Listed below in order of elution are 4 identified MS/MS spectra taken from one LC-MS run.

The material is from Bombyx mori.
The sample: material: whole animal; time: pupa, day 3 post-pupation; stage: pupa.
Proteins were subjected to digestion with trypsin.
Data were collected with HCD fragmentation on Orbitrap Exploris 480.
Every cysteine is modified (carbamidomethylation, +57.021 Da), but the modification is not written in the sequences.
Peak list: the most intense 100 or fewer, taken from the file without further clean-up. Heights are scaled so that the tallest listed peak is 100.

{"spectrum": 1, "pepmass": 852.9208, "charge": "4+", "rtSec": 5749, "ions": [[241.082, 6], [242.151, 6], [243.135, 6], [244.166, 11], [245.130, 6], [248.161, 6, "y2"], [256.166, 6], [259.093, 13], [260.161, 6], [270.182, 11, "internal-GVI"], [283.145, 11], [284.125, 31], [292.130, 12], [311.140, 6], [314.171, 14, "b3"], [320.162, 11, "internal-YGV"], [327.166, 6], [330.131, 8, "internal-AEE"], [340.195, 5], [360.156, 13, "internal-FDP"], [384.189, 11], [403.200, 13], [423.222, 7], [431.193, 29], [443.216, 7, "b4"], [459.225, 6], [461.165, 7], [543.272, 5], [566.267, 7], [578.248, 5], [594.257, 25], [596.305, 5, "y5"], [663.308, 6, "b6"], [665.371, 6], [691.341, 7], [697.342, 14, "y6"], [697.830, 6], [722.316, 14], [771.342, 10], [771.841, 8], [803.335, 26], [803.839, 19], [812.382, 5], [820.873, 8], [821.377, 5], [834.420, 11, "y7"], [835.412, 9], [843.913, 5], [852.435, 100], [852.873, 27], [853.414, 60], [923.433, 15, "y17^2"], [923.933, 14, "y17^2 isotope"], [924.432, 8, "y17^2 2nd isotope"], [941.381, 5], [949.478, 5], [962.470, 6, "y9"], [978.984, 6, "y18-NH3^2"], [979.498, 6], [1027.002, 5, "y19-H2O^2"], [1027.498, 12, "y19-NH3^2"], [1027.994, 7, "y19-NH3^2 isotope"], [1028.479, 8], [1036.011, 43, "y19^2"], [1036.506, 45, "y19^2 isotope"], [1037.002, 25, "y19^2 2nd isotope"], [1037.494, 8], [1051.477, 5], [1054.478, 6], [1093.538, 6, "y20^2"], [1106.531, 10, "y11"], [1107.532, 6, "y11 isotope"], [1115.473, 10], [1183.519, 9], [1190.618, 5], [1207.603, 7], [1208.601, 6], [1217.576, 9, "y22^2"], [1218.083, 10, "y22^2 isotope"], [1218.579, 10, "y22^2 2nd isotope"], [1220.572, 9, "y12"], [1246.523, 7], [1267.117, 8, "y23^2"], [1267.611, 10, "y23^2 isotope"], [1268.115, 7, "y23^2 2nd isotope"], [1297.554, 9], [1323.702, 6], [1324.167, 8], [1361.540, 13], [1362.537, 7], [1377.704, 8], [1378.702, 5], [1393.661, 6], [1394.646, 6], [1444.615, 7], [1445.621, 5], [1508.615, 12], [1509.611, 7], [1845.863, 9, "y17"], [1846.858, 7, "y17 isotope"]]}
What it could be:
1. LAEEYGVIVTFDPKPVQDWNGSGAHTNFSTK picked at isotope +1, probability 99%
Matched intensity: 34%
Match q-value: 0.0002
Neutral mass: 3407.654 Da (M+1 peak)
Residues the ladder does not order: L1-E3, Y5-G6, V7-I8, T10-F11, P13-K14, P15-W19, G21-S22, G23-A24, N27-S29, T30-K31

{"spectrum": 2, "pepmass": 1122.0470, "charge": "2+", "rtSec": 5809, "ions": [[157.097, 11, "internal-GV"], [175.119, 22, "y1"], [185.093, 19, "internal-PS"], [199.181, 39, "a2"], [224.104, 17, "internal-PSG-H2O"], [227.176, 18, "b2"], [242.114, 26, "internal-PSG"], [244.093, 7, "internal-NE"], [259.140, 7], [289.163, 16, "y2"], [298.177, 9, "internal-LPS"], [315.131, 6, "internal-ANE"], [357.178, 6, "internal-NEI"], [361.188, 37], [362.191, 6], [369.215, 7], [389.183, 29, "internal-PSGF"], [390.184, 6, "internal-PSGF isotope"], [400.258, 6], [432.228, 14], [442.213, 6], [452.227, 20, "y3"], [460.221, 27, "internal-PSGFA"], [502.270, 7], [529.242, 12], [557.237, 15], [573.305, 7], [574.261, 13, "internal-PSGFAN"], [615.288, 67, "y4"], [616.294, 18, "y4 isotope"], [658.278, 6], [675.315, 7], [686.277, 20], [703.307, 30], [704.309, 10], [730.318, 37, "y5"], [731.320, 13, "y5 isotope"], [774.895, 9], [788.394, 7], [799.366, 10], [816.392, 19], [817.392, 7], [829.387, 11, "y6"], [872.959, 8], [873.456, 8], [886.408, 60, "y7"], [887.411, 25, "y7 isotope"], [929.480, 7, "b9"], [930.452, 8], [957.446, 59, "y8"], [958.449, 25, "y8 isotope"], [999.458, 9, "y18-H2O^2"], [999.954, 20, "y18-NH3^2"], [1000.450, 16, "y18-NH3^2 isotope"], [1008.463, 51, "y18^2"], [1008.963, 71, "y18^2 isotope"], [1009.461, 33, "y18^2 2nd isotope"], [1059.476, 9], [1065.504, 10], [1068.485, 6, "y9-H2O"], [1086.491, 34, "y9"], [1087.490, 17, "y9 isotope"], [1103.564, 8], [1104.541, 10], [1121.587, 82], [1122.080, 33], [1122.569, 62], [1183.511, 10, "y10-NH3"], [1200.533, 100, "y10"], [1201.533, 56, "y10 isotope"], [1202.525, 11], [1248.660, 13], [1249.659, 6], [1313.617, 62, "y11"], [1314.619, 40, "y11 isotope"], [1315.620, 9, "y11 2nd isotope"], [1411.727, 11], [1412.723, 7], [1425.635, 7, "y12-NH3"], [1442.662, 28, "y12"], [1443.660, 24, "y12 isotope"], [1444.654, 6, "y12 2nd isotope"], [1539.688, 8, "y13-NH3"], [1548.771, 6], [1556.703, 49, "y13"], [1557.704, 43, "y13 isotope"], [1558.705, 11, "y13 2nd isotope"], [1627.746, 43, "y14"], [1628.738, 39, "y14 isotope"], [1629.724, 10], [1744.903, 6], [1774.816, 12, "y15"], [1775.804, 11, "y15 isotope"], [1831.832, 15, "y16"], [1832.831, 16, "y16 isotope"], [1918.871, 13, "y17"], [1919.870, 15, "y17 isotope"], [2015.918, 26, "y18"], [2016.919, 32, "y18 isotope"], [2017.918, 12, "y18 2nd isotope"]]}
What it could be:
1. ILPSGFANEINEAGVDYYNR picked at isotope +1, probability 99%
Matched intensity: 74%
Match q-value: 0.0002
Neutral mass: 2242.079 Da (M+1 peak)
Residues the ladder does not order: none

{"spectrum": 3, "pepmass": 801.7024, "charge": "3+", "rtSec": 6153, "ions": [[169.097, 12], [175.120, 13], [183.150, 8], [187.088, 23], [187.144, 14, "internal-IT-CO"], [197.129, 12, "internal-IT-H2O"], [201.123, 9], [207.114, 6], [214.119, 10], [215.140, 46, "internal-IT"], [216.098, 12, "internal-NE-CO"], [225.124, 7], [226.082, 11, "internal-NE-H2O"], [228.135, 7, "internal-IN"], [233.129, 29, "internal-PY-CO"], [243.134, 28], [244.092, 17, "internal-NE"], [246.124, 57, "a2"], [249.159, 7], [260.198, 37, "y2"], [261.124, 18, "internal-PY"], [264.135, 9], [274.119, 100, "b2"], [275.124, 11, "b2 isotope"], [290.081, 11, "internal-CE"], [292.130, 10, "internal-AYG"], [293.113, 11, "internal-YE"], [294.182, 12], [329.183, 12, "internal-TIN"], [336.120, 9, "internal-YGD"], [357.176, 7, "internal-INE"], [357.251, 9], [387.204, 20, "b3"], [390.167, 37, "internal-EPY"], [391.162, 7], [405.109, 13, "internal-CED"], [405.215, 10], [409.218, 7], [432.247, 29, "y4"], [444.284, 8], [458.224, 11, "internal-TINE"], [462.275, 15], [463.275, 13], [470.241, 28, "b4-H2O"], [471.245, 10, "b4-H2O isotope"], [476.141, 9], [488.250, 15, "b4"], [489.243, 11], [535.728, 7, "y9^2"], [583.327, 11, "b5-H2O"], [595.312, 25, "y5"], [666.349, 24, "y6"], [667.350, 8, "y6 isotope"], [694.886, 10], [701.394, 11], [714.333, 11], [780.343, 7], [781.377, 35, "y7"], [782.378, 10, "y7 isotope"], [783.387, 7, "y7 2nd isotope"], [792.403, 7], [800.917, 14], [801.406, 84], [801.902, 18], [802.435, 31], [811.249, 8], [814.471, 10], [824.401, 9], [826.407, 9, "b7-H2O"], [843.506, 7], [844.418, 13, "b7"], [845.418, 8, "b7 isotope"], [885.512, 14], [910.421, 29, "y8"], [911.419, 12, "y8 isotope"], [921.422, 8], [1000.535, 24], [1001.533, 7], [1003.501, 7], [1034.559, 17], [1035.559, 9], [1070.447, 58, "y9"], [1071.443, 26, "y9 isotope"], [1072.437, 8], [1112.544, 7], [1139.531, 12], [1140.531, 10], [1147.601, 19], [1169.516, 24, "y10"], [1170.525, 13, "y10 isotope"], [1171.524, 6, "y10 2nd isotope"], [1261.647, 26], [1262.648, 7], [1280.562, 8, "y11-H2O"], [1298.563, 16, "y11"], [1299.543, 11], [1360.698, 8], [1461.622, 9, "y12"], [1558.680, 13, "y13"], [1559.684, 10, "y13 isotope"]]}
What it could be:
1. SWITINEPYEVCEDAYGDIK picked at isotope +1, probability 99%
Matched intensity: 60%
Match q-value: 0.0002
Neutral mass: 2402.085 Da (M+1 peak)
Residues the ladder does not order: S1-W2, I5-E7, G17-D18, I19-K20

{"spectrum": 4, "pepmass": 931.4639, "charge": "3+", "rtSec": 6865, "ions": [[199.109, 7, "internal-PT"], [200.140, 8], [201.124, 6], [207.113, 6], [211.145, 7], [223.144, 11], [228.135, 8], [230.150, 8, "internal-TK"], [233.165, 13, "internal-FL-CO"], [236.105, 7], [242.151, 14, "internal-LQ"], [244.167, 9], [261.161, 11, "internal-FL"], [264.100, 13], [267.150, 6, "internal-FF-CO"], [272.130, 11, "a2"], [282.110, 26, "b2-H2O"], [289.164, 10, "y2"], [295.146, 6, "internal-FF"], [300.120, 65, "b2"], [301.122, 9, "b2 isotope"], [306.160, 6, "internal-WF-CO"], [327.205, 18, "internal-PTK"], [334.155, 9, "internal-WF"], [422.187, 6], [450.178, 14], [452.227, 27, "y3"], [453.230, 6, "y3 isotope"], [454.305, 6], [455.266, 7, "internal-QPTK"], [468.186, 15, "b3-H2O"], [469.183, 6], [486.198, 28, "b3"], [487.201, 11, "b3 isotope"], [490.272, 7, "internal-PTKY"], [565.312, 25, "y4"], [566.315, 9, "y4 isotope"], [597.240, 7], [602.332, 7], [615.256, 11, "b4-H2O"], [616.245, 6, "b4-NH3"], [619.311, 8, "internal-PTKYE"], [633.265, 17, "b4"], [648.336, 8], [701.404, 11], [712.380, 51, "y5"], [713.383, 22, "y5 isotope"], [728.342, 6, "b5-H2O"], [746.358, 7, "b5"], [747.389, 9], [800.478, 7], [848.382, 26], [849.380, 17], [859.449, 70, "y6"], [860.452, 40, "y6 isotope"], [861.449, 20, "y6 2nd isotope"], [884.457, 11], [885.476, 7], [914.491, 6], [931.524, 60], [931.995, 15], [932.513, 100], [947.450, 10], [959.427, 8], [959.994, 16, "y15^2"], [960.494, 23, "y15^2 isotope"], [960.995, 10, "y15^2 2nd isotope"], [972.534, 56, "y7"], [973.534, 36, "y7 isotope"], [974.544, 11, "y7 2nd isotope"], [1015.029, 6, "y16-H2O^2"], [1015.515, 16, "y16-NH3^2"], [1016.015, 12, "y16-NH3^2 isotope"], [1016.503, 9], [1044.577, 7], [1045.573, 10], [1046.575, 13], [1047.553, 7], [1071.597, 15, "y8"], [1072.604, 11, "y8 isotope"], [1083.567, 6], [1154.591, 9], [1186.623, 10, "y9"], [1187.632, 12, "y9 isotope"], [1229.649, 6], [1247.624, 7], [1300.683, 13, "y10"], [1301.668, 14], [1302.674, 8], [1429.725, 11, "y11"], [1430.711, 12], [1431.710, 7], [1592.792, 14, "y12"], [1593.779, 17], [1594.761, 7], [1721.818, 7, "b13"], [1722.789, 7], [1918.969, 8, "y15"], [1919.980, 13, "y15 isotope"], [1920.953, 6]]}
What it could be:
1. [+42.0106]-EQWFLQPTKYENDVLFFIYNR, probability 85%
Precursor mass error: +1.9 ppm
Matched intensity: 62%
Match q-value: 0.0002
Neutral mass: 2791.370 Da
Residues the ladder does not order: E1-Q2, P7-K9, N20-R21